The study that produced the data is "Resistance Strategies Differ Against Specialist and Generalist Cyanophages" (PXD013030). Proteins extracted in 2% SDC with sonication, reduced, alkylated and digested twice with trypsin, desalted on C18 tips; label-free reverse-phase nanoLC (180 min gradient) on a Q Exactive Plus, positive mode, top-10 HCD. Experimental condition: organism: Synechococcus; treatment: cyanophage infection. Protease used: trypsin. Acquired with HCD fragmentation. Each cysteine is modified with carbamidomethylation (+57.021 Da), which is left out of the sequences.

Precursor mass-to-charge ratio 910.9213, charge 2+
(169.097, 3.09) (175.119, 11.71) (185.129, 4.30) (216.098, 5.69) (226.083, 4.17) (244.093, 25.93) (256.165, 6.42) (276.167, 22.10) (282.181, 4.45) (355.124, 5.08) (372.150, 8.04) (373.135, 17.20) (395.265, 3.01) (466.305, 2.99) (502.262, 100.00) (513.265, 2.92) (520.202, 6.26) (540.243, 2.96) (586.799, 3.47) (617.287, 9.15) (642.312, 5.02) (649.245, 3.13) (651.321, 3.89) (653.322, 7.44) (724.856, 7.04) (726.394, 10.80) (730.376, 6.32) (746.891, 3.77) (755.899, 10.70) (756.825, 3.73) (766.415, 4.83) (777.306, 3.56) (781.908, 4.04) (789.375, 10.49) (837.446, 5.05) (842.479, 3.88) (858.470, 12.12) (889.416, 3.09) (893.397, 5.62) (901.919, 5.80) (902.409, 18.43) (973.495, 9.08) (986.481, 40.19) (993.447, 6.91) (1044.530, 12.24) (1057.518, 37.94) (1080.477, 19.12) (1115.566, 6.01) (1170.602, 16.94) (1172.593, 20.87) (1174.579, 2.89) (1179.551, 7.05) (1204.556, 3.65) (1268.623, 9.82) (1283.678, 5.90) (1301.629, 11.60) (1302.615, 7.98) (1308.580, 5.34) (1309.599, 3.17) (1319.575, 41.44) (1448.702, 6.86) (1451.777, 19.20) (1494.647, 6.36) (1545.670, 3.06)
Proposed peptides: unidentified
Precursor neutral mass: 1819.828 Da